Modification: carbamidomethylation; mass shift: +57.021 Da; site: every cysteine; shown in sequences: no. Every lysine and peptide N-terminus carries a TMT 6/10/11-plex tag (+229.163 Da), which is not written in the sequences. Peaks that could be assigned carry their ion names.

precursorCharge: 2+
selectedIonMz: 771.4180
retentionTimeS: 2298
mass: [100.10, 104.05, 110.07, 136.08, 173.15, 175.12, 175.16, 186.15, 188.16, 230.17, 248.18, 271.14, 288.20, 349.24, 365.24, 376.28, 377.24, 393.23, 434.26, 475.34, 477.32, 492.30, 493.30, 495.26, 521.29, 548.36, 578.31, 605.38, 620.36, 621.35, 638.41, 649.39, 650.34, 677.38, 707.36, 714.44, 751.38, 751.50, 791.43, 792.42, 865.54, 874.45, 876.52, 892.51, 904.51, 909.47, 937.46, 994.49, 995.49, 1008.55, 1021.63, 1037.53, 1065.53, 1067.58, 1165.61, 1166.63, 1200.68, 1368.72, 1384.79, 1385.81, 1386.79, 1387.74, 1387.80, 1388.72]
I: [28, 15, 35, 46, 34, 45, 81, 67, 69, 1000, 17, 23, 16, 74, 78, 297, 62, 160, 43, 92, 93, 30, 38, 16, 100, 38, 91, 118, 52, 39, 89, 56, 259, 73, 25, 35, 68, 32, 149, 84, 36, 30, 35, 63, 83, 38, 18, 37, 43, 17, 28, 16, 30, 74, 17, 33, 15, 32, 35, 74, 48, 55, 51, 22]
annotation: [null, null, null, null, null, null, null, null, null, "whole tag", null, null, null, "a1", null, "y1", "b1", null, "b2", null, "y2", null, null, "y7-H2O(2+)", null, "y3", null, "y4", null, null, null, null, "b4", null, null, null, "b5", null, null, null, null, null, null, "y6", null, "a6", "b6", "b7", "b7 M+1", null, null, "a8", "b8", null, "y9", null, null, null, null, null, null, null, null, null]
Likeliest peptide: FGTDTWGATK 0.99
Mods: only the fixed ones
Intensity explained: 50%
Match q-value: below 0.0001
Taxon: Danio rerio
Stretches of unproven order: T3-D4
Looks chimeric with: YQGVNLYVK, charge 2, m/z 771.45; its peaks: 475.34: y2, 521.29: b2, 578.31: b3, 638.41: y3, 677.38: b4, 751.50: y4, 865.54: y5, 904.51: b6, 1021.63: y7, 1067.58: b7

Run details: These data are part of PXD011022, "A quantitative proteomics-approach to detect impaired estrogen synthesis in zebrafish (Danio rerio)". Derived from Danio rerio. Sample details: material: testis; time: 21 days exposure. Digestion of the proteins employed trypsin. Instrument: Q Exactive.